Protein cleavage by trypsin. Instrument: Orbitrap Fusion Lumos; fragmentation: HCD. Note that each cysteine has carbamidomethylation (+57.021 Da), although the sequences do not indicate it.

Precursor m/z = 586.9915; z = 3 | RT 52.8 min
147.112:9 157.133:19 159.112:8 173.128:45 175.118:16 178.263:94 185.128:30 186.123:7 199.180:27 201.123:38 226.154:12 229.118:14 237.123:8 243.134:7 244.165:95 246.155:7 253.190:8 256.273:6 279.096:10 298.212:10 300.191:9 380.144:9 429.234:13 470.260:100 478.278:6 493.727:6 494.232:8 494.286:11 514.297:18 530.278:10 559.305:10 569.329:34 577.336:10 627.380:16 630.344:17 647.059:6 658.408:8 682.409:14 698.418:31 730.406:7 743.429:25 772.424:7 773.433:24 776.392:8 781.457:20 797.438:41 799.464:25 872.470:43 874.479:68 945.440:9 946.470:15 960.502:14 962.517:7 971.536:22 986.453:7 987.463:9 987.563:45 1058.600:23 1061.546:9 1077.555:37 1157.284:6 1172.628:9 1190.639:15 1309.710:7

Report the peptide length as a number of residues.
16 residues long.

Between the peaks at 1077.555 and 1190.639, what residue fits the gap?
Observed difference: 113.084. Matching residue: leucine or isoleucine (L/I). Residue mass: 113.084.

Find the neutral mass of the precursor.
The expression (m/z − 1.00728) × 3 evaluates to 1757.953 Da.

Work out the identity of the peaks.
y1 at 147.112, b2 at 186.123, y2-18 at 226.154, y2 at 244.165, internal TYD at 380.144, y4 at 470.260, b5 at 514.297, b10-18^2 at 530.278, y5 at 569.329, b6 at 627.380, y6 at 682.409, b7 at 698.418, b8-18 at 781.457, y7 at 797.438, b8 at 799.464, y8 at 960.502, y9 at 1061.546, b10 at 1077.555, b11-18 at 1172.628, b11 at 1190.639

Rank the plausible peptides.
1. KGINTLATYDLVPEPK [99%]
Likely interfering peptide: SLVEIADTVPK [z=2] - b2 at 201.123, b3 at 300.191, b4 at 429.234, y5 at 559.305, y6 at 630.344, y7 at 743.429, y8 at 872.470, y9 at 971.536